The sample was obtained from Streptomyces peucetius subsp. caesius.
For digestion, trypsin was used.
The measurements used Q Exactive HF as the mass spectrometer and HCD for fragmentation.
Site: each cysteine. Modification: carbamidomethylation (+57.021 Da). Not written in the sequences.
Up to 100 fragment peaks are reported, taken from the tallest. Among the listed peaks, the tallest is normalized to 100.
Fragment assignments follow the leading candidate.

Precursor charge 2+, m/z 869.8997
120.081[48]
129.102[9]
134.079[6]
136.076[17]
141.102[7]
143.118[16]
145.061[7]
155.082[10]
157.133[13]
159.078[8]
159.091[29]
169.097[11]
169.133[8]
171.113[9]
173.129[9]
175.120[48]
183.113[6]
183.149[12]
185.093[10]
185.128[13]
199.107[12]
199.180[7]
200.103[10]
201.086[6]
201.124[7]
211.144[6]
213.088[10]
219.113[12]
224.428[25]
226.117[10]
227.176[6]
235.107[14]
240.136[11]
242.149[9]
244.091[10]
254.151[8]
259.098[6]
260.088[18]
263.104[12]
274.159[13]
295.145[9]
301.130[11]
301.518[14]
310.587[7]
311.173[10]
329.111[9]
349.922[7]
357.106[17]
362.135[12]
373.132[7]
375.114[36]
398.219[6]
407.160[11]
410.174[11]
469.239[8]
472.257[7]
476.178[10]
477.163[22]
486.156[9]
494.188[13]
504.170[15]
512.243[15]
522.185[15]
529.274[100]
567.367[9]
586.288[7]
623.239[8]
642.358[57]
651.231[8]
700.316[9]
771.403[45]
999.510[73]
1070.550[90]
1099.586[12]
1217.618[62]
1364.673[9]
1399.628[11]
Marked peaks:
175.120  y1 +R
529.274  y5
642.358  y6 +L
771.403  y7 +E
999.510  y9 +EV
1070.550  y10 +A
1217.618  y11 +F
145.061  b2 +SG
260.088  b3 +D
375.114  b4 +D
522.185  b5 +F
512.243  y5-NH3
357.106  b4-H2O
504.170  b5-H2O
494.188  a5
155.082  internal-PG
183.149  internal-LP-CO
201.086  internal-AE
211.144  internal-LP
219.113  internal-FA
226.117  internal-PGA
235.107  internal-DF-CO
263.104  internal-DF
295.145  internal-FF
410.174  internal-DFF
120.081  imm F
Proposed sequence: SGDDFFAEVELPGAER
P(correct): 99%
Modifications: none | Cleavages seen: 10 of 15 | Measured neutral mass: 1737.785 Da